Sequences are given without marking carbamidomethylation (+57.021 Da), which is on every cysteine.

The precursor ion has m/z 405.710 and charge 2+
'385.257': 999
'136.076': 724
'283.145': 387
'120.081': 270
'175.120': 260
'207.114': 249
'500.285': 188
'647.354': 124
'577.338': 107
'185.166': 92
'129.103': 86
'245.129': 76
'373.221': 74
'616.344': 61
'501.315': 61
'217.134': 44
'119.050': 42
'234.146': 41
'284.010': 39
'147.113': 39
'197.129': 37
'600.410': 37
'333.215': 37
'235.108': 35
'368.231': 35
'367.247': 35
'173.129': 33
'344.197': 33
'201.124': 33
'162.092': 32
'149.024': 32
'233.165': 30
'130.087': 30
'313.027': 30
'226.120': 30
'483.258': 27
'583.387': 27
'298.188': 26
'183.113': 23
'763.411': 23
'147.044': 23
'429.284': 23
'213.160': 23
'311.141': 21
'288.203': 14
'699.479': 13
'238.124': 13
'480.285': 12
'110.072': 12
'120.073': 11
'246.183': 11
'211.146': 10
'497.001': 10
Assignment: YFDPLR (prob. 90%)
Mods: none
Chemical formula: C39H55N9O10
Monoisotopic mass: 809.4072 Da
Bonds covered: 5 of 5
Precursor neutral mass: 809.405 Da
Residues whose order the peaks leave open: none
Identified fragments: {"385.26": "y3", "136.08": "Imm-Y", "283.15": "a2", "120.08": "Imm-F", "175.12": "y1", "500.29": "y4", "647.35": "y5", "368.23": "y3-NH3", "367.25": "y3-H2O", "483.26": "y4-NH3", "311.14": "b2", "288.20": "y2", "211.15": "int(PL)"}

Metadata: The sample was taken from Homo sapiens. Proteins were digested with trypsin. Fragmentation type: HCD.